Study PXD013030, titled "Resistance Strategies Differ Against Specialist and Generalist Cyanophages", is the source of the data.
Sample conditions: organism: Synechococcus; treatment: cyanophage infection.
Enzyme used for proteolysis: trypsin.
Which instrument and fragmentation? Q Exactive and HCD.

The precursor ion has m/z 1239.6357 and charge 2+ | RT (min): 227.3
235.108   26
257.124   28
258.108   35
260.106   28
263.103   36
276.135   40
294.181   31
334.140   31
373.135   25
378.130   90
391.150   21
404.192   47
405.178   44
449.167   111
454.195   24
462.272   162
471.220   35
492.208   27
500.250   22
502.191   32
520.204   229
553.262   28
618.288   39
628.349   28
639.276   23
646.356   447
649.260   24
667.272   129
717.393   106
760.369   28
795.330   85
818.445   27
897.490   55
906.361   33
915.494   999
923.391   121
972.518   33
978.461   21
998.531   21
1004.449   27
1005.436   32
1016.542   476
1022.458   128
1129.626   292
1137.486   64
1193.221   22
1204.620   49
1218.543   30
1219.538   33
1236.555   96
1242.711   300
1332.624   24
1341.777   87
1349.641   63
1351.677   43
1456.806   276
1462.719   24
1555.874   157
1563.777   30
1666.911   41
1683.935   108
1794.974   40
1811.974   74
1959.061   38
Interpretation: DFDAAFQQVDVLLTPTAPSPAFK - 99%
Calculated monoisotopic mass: 2477.2478 Da
Bonds covered: 18 of 22
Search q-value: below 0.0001
Precursor neutral mass: 2477.257 Da
Fragment annotation: y(9) 915.49; y(10) 1016.54; y(6) 646.36; y(12) 1242.71; y(11) 1129.63; y(14) 1456.81; b(5) 520.20; y(4) 462.27; y(15) 1555.87; b(6) 667.27; b(9) 1022.46; b(8) 923.39; b(4) 449.17; y(16) 1683.94; y(7) 717.39; b(11) 1236.56; b(3) 378.13; y(13) 1341.78; b(7) 795.33; b(10) 1137.49; b(12) 1349.64; y(9)-H2O 897.49; int FQQ 404.19; int FDAA 405.18; y(16)-NH3 1666.91; y(17)-NH3 1794.97; int FQ 276.14; y(18) 1959.06; b(2) 263.10; int DAA 258.11; int QQVD 471.22; b(11)-NH3 1219.54; b(8)-NH3 906.36; b(5)-H2O 502.19; b(9)-NH3 1005.44; y(2) 294.18; int FDA 334.14; b(14) 1563.78; b(11)-H2O 1218.54; int QQ 257.12; y(6)-H2O 628.35; y(8) 818.45; a(5) 492.21; b(9)-H2O 1004.45; a(2) 235.11; b(6)-H2O 649.26; b(13) 1462.72; a(6) 639.28; int PSPAF 500.25; y(10)-H2O 998.53